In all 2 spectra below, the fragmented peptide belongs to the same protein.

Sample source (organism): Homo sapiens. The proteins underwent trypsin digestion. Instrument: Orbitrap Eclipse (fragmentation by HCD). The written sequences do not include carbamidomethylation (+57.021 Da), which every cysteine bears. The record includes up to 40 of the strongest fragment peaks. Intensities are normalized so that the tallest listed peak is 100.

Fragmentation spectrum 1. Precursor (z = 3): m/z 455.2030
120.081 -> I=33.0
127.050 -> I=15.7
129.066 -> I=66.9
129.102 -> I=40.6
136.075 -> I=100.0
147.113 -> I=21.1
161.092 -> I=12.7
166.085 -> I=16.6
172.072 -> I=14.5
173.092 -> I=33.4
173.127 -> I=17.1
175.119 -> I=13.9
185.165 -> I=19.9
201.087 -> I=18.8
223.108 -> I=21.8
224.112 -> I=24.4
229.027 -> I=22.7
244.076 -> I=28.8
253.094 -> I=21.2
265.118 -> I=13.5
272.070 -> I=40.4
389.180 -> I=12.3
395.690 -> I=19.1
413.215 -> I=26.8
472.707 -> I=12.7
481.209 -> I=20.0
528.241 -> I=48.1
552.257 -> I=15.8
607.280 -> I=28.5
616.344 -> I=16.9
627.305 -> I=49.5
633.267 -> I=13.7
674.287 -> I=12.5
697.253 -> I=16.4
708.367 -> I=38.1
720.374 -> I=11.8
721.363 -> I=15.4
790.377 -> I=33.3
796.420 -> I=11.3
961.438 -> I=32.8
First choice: ECIGNYVDHEK (firm, 99%)
Matched peaks: y1-H2O+ = 129.102, immonium Y = 136.075, y1+ = 147.113, b2-H2O+ = 272.070, y6++ = 395.690, y3+ = 413.215, y8-NH3++ = 472.707, y4+ = 528.241, y5+ = 627.305, y6+ = 790.377, y8+ = 961.438

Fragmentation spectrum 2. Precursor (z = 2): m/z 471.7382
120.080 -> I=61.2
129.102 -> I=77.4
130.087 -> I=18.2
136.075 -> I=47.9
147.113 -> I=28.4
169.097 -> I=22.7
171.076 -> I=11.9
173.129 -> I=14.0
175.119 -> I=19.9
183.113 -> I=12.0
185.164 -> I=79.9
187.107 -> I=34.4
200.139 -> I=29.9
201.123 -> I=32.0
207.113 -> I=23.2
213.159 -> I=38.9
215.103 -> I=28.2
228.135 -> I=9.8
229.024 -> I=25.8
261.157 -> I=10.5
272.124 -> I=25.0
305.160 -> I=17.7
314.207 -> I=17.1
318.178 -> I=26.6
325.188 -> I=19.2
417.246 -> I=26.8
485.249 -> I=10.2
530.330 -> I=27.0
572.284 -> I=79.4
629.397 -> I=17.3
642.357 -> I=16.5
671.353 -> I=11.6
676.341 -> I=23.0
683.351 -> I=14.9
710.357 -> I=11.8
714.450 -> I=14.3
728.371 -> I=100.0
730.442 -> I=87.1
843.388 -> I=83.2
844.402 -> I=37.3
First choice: VDGVSYFR (firm, 99%)
Matched peaks: immonium F = 120.080, immonium Y = 136.075, y1+ = 175.119, a2+ = 187.107, b2+ = 215.103, b3+ = 272.124, y2-NH3+ = 305.160, y3+ = 485.249, y4+ = 572.284, y5+ = 671.353, y6-H2O+ = 710.357, y6+ = 728.371
Further peaks fit a co-eluting peptide: VITVLVGNK/2 at m/z 471.80, with y1+ = 147.113, b2+ = 213.159, y2+ = 261.157, b3+ = 314.207, y3+ = 318.178, y4+ = 417.246, y5+ = 530.330, y6+ = 629.397, y7+ = 730.442

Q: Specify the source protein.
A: Voltage-dependent R-type calcium channel subunit alpha-1E (CACNA1E, Q15878).